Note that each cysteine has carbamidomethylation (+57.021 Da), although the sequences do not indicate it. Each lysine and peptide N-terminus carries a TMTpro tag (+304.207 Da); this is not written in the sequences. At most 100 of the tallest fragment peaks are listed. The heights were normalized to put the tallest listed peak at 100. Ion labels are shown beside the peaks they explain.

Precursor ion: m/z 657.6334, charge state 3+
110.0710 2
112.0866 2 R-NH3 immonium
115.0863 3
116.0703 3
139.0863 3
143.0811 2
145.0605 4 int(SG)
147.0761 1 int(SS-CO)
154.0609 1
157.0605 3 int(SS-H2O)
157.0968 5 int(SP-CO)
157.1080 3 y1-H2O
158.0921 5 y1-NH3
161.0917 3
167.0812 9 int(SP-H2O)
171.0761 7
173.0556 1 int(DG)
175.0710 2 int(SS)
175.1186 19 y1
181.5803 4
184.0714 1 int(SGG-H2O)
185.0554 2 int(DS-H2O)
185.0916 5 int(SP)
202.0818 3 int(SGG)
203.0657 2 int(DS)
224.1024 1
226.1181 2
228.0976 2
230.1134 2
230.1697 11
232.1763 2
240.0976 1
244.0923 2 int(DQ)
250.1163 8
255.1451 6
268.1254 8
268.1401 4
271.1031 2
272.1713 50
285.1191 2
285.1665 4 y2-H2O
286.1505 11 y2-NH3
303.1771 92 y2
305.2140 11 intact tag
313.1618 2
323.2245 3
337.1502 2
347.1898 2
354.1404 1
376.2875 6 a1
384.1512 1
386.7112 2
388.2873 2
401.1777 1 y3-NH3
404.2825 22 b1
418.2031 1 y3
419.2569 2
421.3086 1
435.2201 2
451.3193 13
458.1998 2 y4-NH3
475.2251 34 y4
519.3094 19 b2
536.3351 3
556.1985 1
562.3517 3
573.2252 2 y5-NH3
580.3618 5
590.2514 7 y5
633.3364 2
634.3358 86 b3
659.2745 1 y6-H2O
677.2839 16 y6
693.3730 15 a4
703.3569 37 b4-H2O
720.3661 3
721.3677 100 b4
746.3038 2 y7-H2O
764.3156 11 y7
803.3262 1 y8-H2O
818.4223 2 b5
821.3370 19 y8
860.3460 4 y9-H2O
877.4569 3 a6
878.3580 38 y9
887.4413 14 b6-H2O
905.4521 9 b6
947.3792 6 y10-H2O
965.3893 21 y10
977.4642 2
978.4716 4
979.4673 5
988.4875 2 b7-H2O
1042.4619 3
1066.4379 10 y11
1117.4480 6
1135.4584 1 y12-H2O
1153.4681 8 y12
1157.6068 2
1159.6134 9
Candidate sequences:
- VDDSPSTSGGSSDGDQR, 0.99
PTMs: only the fixed ones
Backbone bonds with an ion: 16 of 16
Residues the ladder does not order: none

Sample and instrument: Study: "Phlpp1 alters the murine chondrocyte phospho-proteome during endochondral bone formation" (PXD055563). Species: Mus musculus. Sample details: material: chondrocytes; extract: total protein (unenriched); fraction: 05. The enzyme used for digestion was trypsin. Recorded on Orbitrap Fusion Lumos.